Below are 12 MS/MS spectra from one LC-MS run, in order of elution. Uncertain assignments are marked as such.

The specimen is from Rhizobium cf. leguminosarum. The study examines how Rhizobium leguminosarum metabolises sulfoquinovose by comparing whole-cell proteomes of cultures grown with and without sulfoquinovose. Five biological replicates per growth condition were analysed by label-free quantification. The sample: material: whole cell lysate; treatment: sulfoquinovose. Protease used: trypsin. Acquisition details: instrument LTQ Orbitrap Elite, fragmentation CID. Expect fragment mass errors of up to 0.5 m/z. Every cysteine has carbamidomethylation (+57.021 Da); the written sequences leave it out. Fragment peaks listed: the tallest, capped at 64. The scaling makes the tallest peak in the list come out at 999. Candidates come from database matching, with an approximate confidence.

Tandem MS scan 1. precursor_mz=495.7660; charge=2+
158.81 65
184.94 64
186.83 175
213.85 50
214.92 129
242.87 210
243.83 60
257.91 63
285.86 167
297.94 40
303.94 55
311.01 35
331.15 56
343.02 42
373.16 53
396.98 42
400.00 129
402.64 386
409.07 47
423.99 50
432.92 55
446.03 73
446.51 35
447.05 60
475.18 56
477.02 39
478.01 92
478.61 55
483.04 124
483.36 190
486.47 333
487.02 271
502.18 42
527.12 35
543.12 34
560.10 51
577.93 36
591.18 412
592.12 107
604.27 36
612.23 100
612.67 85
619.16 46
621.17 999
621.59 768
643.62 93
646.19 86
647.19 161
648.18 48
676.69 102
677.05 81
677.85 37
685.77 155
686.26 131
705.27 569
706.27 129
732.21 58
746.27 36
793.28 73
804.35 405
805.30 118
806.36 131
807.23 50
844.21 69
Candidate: GEVNPYALK - 60%; alternatively something else - 40%
Observed mass: 989.517 Da
Ions assigned: 186.83: b(2); 257.91: a(3); 285.86: b(3); 331.15: y(3); 400.00: b(4); 402.64: y(7)++; 477.02: y(4)-NH3; 486.47: p-H2O++; 591.18: y(5); 592.12: y(5) isotope; 705.27: y(6); 706.27: y(6) isotope; 804.35: y(7); 805.30: y(7) isotope; 844.21: b(8)

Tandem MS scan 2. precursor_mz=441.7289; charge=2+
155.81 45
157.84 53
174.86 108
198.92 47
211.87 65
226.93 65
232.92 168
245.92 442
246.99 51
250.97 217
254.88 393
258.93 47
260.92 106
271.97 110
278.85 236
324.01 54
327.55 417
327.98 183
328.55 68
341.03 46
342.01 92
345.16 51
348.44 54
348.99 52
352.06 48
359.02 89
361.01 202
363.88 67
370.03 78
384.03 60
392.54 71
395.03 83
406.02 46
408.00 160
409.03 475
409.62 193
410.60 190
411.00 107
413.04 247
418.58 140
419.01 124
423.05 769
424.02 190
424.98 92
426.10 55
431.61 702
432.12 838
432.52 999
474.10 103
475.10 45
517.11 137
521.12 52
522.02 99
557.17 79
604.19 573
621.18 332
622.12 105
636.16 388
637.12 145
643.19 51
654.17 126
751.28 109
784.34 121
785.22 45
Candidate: MFSGVVSR - 85%; alternatively something else - 15%
Molecular formula: C38H63N11O11S
Matched intensity: 37%
Observed mass: 881.443 Da
Order taken from the database: none
Ions assigned: 174.86: y(1); 250.97: a(2); 260.92: b(2)-H2O; 278.85: b(2); 348.99: b(3)-NH3; 361.01: y(3); 395.03: a(4); 423.05: b(4); 424.02: b(4) isotope; 432.52: p-H2O++; 517.11: y(5); 522.02: b(5); 604.19: y(6); 621.18: b(6); 622.12: b(6) isotope; 751.28: y(7)

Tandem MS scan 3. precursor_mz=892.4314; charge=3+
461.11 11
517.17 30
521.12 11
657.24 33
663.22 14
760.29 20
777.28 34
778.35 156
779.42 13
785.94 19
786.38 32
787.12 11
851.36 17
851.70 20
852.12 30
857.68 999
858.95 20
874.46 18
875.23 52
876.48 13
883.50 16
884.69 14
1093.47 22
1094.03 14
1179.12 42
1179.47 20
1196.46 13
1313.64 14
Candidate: not identified
Observed mass: 2674.272 Da

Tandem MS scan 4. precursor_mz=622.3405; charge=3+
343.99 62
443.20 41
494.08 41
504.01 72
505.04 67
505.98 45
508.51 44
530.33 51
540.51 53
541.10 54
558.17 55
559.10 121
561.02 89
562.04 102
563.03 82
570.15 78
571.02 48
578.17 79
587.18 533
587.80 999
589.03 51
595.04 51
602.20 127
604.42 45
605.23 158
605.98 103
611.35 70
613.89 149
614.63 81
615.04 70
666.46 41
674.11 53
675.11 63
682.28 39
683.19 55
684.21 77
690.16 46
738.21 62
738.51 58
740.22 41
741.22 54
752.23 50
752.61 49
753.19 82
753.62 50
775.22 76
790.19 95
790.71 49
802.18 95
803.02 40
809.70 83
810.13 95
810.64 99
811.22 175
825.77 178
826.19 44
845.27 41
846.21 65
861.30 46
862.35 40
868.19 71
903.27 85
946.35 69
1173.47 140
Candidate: no confident match
Observed mass: 1864.000 Da

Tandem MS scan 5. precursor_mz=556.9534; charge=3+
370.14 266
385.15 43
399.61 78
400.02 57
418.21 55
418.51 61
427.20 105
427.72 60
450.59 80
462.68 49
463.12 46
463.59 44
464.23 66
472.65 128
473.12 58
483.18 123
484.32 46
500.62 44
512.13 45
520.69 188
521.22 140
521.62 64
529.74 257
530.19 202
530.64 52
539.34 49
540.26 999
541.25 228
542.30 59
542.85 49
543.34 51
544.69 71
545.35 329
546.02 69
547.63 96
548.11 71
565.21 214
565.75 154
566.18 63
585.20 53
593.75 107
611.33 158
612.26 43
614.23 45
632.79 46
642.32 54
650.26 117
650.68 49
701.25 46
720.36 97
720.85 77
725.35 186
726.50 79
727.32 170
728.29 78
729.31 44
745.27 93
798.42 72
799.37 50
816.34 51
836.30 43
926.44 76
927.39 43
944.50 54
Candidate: unidentified
Observed mass: 1667.838 Da

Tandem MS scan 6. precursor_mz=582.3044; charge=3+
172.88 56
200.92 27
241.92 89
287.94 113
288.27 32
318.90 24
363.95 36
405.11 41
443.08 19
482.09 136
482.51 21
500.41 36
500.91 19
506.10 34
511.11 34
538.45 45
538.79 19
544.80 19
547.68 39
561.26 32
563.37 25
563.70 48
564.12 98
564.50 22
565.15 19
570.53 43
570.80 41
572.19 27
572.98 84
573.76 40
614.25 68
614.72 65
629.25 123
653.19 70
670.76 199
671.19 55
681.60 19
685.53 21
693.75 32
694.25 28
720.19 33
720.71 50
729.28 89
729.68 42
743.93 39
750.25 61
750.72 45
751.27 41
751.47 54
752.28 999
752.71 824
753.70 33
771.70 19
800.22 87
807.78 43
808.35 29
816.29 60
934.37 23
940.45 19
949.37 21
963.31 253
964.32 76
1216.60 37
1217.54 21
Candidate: LQYLTWEHIASDLR - 99%
Molecular formula: C80H121N21O23
Matched intensity: 35%
Observed mass: 1743.891 Da
Order taken from the database: L1-Q2, H8-I9, A10-D12, L13-R14
Ions assigned: 241.92: b(2); 287.94: y(2); 405.11: b(3); 561.26: y(5); 564.12: y(9)++; 614.25: y(10)++; 670.76: y(11)++; 729.28: b(12)++; 752.28: y(12)++; 934.37: b(7); 940.45: y(8)

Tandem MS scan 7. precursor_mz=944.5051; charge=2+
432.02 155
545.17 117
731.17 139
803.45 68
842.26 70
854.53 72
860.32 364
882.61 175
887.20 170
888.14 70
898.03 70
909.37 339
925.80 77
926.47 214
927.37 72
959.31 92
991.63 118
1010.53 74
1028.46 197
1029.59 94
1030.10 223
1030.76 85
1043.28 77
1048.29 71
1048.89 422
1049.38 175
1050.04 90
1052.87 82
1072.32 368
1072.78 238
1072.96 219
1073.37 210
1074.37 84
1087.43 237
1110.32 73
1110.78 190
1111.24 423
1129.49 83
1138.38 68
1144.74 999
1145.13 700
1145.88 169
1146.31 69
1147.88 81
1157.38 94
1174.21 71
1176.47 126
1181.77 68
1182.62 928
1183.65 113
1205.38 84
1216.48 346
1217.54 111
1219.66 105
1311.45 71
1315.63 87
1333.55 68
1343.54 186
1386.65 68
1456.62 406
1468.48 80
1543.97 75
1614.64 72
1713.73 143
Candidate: none found
Observed mass: 1886.996 Da

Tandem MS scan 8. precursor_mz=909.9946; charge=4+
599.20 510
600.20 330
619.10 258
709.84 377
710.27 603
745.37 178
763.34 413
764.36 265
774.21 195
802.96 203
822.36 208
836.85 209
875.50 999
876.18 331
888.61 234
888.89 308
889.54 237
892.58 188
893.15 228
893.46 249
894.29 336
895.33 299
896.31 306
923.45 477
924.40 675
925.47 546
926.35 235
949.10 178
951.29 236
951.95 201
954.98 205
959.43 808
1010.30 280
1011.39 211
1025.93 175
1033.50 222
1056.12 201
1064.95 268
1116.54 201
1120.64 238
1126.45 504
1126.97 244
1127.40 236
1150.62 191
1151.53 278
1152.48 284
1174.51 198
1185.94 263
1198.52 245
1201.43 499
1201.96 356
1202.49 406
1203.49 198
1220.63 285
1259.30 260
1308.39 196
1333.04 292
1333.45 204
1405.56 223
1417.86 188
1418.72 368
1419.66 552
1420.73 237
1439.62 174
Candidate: no confident match
Observed mass: 3635.949 Da

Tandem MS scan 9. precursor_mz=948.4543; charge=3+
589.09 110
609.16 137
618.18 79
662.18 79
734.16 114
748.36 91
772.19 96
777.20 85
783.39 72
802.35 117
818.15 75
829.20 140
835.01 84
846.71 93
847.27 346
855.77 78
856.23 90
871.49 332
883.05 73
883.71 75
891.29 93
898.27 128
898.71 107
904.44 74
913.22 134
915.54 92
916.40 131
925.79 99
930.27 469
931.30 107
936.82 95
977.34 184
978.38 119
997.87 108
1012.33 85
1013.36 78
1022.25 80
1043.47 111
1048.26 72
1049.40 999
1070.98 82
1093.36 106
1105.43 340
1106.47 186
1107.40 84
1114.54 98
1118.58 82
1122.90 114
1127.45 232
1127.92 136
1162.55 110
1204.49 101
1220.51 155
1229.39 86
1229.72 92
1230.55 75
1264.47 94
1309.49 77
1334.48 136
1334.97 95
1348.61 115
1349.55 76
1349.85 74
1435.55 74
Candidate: unidentified
Observed mass: 2842.341 Da

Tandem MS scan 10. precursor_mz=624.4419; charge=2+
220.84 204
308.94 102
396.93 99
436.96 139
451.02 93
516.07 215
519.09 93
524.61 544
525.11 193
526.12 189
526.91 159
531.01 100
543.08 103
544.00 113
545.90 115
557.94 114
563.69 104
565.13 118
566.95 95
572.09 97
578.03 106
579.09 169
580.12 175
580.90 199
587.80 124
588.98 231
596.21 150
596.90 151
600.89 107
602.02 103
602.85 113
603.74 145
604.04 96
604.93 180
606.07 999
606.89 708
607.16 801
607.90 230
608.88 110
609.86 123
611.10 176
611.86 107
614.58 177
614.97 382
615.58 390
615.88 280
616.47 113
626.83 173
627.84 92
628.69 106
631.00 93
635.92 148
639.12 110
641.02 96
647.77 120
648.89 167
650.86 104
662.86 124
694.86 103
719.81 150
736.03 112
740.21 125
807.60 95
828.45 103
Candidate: no confident match
Observed mass: 1246.869 Da

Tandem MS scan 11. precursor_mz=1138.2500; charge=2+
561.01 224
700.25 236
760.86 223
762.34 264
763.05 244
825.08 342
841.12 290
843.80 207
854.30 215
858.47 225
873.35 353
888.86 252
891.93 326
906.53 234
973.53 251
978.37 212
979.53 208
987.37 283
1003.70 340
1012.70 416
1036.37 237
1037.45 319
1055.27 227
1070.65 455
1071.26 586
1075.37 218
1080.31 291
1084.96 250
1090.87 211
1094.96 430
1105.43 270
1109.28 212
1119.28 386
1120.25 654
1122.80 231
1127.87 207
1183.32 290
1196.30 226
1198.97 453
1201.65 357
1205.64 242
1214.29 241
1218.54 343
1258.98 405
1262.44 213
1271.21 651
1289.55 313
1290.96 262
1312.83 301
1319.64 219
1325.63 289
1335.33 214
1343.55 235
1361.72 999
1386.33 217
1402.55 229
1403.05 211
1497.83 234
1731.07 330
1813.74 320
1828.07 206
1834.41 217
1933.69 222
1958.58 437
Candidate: no confident match
Observed mass: 2274.485 Da

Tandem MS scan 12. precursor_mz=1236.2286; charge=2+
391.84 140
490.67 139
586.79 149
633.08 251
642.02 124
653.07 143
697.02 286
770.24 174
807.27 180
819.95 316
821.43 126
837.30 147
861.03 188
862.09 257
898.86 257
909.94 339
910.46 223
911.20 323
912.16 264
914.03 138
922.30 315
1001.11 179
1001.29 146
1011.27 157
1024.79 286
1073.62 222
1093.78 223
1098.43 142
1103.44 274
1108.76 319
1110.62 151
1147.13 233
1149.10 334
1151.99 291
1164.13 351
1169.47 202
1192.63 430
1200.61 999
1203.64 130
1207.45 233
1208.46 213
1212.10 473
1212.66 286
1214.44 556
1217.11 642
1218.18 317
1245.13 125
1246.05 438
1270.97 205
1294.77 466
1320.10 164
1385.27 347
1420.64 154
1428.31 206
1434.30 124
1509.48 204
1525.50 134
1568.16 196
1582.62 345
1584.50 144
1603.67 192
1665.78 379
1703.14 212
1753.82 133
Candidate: unknown
Observed mass: 2470.443 Da